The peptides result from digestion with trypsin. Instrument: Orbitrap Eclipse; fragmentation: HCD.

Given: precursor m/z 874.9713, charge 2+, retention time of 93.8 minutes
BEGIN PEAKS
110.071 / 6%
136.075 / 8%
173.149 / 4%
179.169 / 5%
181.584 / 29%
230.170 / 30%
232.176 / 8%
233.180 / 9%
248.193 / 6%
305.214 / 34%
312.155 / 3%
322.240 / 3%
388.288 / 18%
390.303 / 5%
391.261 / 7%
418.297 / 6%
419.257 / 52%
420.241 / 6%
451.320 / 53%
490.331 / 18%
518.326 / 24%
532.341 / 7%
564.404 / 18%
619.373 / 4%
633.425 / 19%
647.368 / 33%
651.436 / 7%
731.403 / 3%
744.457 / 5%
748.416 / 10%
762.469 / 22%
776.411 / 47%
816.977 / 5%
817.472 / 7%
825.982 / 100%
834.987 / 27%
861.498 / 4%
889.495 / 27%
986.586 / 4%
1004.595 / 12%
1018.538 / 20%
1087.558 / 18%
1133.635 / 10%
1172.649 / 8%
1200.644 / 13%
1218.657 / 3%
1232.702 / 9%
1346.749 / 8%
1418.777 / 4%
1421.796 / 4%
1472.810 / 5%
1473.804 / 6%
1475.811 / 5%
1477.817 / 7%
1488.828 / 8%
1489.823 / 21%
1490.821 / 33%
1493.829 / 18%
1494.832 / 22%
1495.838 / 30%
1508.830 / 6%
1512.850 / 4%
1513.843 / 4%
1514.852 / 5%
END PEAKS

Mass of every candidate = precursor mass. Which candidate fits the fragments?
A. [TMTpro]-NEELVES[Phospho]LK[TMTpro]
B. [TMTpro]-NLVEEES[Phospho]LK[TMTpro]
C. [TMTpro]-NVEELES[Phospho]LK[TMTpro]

C
The matched b and y ions number 6 for A, 7 for B and 9 for C.

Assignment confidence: very strong
Annotated peaks: 825.982 precursor-H3PO4²⁺, 451.320 y1, 419.257 b1, 776.411 b4, 305.214 whole tag, 647.368 b3, 889.495 b5, 518.326 b2, 762.469 y4-H3PO4, 1018.538 b6, 633.425 y3-H3PO4, 1087.558 b7-H3PO4, 564.404 y2, 490.331 a2, 1200.644 b8-H3PO4, 1004.595 y6-H3PO4, 748.416 a4, 1133.635 y7-H3PO4, 1232.702 y8-H3PO4, 391.261 a1, 861.498 a5, 619.373 a3, 731.403 y3